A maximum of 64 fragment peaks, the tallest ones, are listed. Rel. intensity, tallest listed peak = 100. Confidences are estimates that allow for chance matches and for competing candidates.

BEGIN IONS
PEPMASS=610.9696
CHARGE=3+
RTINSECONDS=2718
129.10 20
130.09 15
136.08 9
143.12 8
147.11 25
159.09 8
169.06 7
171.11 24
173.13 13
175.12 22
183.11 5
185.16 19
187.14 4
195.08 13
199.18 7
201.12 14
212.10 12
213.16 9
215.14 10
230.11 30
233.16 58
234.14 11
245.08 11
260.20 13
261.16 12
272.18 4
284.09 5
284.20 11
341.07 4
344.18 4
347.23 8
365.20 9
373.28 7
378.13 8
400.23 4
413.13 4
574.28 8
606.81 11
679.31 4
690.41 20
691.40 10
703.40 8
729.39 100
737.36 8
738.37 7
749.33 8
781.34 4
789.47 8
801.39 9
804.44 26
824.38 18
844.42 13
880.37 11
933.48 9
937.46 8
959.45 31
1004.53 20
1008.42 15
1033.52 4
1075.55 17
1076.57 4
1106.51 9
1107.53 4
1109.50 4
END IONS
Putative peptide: TQELM(ox)HAAETTNDILK (0.99)
Modifications: oxidation on M5
Monoisotopic mass: 1829.8829 Da
Mass error: +2.2 ppm
Backbone bonds with an ion: 10 of 15
Matched peaks: 230.11 -> b2; 804.44 -> y7; 147.11 -> y1; 129.10 -> y1-18; 1004.53 -> y9; 1075.55 -> y10; 130.09 -> y1-17; 260.20 -> y2; 212.10 -> b2-18; 606.81 -> y11^2; 933.48 -> y8; 801.39 -> y14^2; 703.40 -> y6; 373.28 -> y3; 187.14 -> y3^2

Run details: The sample derives from Phaeocystis antarctica. Cleaved with trypsin. Instrument for these spectra: Q Exactive.